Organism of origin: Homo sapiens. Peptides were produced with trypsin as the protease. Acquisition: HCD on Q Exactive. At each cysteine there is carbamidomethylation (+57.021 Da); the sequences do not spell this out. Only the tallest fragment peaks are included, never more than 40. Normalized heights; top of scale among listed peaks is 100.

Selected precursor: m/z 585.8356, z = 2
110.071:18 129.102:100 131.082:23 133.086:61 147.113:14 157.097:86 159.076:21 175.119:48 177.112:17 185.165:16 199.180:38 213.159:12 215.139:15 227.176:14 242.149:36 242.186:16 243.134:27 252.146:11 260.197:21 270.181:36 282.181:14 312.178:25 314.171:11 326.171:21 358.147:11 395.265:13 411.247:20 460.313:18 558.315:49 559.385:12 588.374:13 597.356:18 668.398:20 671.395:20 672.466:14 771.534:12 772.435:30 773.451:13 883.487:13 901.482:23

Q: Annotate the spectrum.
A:
y1	175.119
y2	312.178
y3	411.247
y4	558.315
y5	671.395
y7	901.482
b1	157.097
b2	270.181
a1	129.102
a2	242.186
internal-TL	215.139
internal-LE	243.134
immonium H	110.071

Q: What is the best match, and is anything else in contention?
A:
* [Carbamyl]-LLETLFVHR - probable

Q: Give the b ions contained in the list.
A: b1 and b2.

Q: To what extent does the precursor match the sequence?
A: Compared with the calculated m/z (585.8351), the error amounts to +0.8 ppm.

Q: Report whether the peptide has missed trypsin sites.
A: No site was missed.